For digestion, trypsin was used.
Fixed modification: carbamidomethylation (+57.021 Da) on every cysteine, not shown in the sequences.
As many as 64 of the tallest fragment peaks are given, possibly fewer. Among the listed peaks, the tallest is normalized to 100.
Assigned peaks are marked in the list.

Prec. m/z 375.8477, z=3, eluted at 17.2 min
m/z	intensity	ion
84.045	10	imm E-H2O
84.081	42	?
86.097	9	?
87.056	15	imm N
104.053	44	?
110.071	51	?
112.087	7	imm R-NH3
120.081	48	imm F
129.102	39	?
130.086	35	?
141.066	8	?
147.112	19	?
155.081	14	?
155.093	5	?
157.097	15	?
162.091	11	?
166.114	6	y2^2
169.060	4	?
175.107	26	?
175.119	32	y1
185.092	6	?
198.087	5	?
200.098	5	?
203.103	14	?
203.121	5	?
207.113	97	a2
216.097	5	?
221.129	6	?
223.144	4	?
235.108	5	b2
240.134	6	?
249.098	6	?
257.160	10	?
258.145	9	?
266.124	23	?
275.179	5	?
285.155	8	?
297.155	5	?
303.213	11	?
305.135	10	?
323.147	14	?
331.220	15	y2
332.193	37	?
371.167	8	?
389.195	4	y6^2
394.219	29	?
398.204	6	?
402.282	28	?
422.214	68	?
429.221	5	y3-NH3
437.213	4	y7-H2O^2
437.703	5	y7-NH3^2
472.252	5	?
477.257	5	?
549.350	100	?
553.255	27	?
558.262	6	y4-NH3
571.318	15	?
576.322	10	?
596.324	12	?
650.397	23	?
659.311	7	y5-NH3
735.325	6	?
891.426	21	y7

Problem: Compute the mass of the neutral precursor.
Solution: It comes to 1124.521 Da, via (m/z − 1.00728) × 3.

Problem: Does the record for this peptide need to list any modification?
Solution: No.

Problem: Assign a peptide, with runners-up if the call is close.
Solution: SFNTTEDRR [0.98]

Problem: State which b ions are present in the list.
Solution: b2.

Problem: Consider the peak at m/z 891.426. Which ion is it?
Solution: The peak at m/z 891.426 belongs to y7, i.e. the last 7 residues (NTTEDRR), charge 1+.

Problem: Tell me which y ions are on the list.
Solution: y1, y2, y6 and y7.